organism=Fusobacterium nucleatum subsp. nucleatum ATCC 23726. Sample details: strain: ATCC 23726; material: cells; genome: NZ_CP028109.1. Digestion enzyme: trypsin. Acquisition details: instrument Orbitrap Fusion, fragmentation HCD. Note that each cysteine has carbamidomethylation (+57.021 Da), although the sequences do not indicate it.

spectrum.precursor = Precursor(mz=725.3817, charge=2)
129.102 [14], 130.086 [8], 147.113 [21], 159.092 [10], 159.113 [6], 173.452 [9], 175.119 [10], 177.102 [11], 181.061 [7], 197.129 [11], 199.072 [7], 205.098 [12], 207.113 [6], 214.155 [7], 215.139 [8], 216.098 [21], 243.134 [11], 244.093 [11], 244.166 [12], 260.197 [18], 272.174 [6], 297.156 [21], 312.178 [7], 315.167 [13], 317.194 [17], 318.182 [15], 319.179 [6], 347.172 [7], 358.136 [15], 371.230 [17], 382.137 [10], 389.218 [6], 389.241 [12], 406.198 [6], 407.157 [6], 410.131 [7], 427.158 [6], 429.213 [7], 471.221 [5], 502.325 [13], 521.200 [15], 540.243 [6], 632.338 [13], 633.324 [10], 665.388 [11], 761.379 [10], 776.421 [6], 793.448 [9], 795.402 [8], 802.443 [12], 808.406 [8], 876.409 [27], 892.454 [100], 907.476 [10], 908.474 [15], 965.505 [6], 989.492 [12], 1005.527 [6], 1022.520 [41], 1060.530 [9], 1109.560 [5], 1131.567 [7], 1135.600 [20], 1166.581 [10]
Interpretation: VSQINDQYIEIK 0.99
PTMs: none; Monoisotopic mass: 1448.7511 Da; Precursor error: -1.6 ppm; Share of listed intensity explained: 38%; Cleavages seen: 10 of 11; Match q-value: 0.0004; Protein: 7TM-HD extracellular (HMPREF0397_0582, D5RBJ7); Species: Fusobacterium nucleatum; Residues the ladder does not order: V1-S2
Fragment matches:
1022.520	y8
297.156	b3-H2O
147.113	y1
1135.600	y9
260.197	y2
371.230	y3-H2O
521.200	internal-NDQY
358.136	internal-NDQ
908.474	y7
129.102	y1-H2O
632.338	y10++
315.167	b3
502.325	y4
389.241	y3
665.388	y5
793.448	y6
130.086	y1-NH3
159.113	a2
407.157	internal-DQY
406.198	internal-YIE
776.421	y6-NH3
471.221	internal-QIND
Likely also present: GFIAALDQSGGSTPK (2+), giving b2 205.098, y2 244.166, b3 318.182, b4 389.218, y7 633.324, y8 761.379, y9 876.409, y10 989.492, y11 1060.530, y12 1131.567